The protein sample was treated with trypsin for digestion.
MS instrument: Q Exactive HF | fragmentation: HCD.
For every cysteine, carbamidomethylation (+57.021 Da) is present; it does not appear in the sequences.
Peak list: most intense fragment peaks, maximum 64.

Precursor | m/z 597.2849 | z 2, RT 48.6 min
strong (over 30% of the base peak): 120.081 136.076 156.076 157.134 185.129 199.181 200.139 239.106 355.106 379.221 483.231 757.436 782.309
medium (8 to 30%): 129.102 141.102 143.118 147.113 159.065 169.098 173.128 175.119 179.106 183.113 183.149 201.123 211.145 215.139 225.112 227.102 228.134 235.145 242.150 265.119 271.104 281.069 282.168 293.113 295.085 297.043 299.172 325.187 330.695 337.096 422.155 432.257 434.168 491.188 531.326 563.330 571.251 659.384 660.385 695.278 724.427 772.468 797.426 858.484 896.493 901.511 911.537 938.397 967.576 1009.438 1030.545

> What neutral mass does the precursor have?
1192.555 Da; that is (m/z − 1.00728) times 2.

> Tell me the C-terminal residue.
That is histidine (H).

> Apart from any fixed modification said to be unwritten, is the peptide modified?
No, none to report.

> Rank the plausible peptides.
AIAGVSGFGYDH (99%)

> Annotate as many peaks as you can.
156.08 (y1) | 271.10 (y2) | 434.17 (y3) | 491.19 (y4) | 695.28 (y6) | 782.31 (y7) | 938.40 (y9) | 1009.44 (y10) | 185.13 (b2) | 157.13 (a2) | 228.13 (AGV internal) | 242.15 (IAG internal) | 120.08 (imm. F) | 136.08 (imm. Y)

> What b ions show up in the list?
b2.

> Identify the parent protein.
Eukaryotic translation initiation factor 3 subunit G (EIF3G, O75821), residues 296 to 307.